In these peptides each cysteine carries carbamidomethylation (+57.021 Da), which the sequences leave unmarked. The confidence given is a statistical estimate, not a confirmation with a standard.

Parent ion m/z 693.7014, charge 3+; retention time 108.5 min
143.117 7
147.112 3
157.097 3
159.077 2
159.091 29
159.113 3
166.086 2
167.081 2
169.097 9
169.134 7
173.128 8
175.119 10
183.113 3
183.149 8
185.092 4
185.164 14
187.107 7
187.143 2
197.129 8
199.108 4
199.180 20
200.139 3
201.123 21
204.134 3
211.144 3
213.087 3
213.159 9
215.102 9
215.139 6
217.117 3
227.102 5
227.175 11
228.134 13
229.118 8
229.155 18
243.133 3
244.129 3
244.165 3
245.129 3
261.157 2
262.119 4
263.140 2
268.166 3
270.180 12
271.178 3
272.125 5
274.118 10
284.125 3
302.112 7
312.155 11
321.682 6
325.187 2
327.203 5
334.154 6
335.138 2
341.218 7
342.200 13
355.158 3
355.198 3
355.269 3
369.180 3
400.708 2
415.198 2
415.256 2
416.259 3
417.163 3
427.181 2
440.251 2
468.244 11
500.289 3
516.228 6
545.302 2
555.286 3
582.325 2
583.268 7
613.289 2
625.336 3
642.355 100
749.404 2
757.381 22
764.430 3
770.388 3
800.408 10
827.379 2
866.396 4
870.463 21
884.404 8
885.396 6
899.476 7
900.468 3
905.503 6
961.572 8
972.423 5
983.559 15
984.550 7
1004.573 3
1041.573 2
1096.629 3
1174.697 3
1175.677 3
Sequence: VDSVDPVDGVILIDPEQLR
Confidence: confident
Monoisotopic mass: 2078.0895 Da; Cleavages seen: 13 of 18; Taxon: Danio rerio; Precursor neutral mass: 2078.082 Da
Assigned peaks: 642.355 (y5+) | 757.381 (y6+) | 870.463 (y7+) | 983.559 (y8+) | 342.200 (LID internal) | 270.180 (GVI internal) | 312.155 (VDP internal) | 468.244 (PEQL internal) | 175.119 (y1+) | 215.102 (b2+) | 884.404 (b9+) | 187.107 (a2+) | 516.228 (b5+) | 321.682 (y5++) | 272.125 (VDG internal) | 866.396 (b9-H2O+) | 1096.629 (y9+) | 416.259 (y3+) | 417.163 (DSVD internal) | 625.336 (y5-NH3+) | 284.125 (b3-H2O+) | 271.178 (y2-NH3+) | 355.158 (PEQ internal) | 613.289 (b6+) | 827.379 (b8+) | 427.181 (DPVD internal) | 545.302 (y4+)

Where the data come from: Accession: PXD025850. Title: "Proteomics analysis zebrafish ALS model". Sample organism: Danio rerio. Sample conditions: material: whole larvae; time: 6 days post fertilization. Enzyme used for proteolysis: trypsin. Acquired on Q Exactive.